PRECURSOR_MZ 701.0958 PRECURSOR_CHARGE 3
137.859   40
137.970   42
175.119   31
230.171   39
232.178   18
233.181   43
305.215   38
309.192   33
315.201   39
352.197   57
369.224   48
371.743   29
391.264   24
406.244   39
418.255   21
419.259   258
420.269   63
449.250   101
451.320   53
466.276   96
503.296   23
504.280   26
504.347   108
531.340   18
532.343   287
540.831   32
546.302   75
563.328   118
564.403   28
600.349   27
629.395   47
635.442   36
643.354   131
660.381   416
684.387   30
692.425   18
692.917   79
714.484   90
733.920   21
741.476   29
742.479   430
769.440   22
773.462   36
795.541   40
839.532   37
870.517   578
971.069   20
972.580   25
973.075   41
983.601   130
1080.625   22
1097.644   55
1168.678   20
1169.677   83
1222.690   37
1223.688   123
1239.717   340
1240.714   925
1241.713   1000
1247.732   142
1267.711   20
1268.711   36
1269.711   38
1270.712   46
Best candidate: [TMTpro]-DK[TMTpro]LDETGVALK[TMTpro]
Conf.: medium, 80%
Lower-ranked matches: [TMTpro]-DK[TMTpro]DTGELVALK[TMTpro] - very low, 10%
More than one peptide fits the precursor and some of the fragments.
Precursor neutral mass: 2100.266 Da
Labelled peaks (best match): 305.215: intact tag, 451.320: y(1), 540.831: b(4)^2, 564.403: y(2), 635.442: y(3), 684.387: b(7)^2, 733.920: b(8)^2, 769.440: b(9)^2

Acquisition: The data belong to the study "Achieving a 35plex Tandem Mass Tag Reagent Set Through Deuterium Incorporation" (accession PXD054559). The biological source of the sample is Homo sapiens. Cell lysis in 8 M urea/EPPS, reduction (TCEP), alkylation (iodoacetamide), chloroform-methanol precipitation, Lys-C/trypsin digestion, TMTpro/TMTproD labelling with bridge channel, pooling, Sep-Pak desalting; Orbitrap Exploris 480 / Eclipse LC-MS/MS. Sample details: material: cells. The peptides come from proteins digested with trypsin. These are HCD spectra.